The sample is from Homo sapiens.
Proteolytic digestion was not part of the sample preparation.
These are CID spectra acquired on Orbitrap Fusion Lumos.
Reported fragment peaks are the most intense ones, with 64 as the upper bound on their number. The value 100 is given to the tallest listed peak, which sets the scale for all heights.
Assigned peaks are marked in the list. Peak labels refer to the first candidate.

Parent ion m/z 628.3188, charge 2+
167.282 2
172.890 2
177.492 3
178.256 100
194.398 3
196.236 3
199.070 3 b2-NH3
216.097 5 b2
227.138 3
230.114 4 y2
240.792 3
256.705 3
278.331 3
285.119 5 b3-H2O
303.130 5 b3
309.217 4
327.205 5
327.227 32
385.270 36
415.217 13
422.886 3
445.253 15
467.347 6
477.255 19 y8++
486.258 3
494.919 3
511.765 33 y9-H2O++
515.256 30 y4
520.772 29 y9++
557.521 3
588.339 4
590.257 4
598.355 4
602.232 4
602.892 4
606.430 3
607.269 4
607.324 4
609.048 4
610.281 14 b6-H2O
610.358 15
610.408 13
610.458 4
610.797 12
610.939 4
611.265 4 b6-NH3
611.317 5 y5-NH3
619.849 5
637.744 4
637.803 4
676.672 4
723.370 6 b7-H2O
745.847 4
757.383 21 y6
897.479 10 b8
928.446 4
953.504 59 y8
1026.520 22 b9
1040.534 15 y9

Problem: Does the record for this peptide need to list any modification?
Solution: No reportable modification.

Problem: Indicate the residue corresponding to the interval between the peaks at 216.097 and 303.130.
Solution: The peaks are 87.033 apart, matching serine (S) with residue mass 87.032.

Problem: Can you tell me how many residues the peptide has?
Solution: The peptide is 11 residues long.

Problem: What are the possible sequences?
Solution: {"TNSPVELREPN": 0.99}

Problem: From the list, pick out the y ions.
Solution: y2, y4, y6, y8 and y9.